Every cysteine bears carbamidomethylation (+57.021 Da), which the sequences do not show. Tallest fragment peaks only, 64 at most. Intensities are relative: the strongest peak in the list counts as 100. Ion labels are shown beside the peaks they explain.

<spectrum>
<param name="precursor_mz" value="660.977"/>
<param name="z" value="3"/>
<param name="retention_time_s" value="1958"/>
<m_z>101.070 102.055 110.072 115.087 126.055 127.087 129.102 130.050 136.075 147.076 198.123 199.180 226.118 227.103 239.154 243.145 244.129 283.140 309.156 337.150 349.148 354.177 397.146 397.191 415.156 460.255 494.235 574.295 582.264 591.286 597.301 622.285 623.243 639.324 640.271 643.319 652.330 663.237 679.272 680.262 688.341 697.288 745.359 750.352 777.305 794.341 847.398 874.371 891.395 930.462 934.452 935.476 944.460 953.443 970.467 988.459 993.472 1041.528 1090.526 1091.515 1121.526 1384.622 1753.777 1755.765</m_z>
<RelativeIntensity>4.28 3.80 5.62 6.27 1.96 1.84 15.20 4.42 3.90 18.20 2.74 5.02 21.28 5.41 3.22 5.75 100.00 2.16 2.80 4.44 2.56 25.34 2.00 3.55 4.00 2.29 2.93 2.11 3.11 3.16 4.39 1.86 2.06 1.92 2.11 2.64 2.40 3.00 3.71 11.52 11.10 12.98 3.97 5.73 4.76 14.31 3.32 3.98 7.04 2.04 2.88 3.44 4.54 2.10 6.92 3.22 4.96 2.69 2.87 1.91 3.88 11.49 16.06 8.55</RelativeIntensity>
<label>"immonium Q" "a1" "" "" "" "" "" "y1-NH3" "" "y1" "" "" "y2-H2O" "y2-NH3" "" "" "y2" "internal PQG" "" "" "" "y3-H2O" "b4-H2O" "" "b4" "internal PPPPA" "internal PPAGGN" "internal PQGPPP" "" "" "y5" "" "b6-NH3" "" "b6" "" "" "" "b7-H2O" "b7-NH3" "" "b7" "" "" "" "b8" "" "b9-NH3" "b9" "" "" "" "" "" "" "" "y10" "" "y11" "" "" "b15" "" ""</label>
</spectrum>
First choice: EGNNPQGPPPPAGGNPQQPQ [90%]
Modifications: none; Bond coverage: 9 of 19; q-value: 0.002; Observed mass: 1979.909 Da

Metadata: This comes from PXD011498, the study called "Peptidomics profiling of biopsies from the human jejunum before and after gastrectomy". organism=Homo sapiens. Prep note: protease digestion skipped. For these measurements the instrument was Q Exactive.